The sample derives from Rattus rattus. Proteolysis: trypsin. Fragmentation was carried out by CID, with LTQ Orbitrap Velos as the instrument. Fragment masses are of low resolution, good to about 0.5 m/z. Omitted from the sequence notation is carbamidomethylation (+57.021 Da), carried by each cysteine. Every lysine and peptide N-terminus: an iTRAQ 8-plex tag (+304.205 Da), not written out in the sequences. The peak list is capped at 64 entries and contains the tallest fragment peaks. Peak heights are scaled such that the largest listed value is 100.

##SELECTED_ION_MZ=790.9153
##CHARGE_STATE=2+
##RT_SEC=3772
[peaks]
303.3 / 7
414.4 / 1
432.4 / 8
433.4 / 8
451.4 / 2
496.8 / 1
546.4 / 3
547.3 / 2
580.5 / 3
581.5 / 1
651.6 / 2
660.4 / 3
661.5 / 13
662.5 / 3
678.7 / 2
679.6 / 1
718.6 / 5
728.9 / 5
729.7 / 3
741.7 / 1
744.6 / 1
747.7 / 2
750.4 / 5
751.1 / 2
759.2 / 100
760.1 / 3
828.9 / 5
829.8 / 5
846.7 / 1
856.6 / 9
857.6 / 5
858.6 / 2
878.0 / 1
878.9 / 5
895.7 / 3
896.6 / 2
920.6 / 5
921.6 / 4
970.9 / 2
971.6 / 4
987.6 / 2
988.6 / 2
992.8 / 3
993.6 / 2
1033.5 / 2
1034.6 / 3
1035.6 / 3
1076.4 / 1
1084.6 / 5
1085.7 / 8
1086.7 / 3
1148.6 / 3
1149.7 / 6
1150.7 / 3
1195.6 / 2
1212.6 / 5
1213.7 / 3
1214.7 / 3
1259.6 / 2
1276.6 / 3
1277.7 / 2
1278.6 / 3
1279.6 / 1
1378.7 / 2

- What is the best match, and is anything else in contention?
  QLDM(ox)ILDEQR
Chance of being right: 99%
Could also be: -

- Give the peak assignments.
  {"303.3": "y2", "432.4": "y3", "547.3": "y4", "660.4": "y5", "920.6": "y7", "1035.6": "y8", "1148.6": "y9", "433.4": "b1", "546.4": "b2", "661.5": "b3", "921.6": "b5", "1034.6": "b6", "1149.7": "b7", "1278.6": "b8", "662.5": "b3 isotope", "1150.7": "b7 isotope", "1279.6": "b8 isotope"}

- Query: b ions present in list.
  b1, b2, b3, b5, b6, b7 and b8.